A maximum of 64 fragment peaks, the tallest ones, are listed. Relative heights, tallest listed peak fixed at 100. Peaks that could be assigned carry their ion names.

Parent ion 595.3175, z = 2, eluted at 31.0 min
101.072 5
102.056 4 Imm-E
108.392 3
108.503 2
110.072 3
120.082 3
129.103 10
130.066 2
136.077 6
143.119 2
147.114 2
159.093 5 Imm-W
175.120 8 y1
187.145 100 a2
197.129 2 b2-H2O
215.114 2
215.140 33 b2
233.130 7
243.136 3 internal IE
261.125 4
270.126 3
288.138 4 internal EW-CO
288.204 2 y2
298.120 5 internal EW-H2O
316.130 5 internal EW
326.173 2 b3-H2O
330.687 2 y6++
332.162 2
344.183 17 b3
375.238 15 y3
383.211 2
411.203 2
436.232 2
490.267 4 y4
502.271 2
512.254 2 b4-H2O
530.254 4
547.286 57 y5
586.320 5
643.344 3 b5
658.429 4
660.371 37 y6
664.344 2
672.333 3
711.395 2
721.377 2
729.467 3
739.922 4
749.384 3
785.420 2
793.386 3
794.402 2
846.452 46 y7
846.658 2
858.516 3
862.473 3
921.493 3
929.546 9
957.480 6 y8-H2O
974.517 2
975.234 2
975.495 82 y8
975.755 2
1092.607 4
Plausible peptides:
#1 TIEWLGDSLR [0.99]
Modifications: none
Chemical formula: C53H84N14O17
Calculated monoisotopic mass: 1188.6139 Da
Precursor error: +5.5 ppm
Intensity explained: 77%
Bond coverage: 8 of 9
Taxon: Acididesulfobacillus acetoxydans
Residues whose order the peaks leave open: T1-I2
Probably mixed in: RAMLNYLKELDFNR/3 at m/z 594.99, with y3 436.23, b5 586.32, y5 664.34, b6 749.38, y6 793.39

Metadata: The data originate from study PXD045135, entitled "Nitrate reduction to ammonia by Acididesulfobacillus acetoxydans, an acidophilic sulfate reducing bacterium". Species of origin: Acididesulfobacillus acetoxydans. Digestion: trypsin. Instrument used: Orbitrap Exploris 480. Fragmentation used: HCD.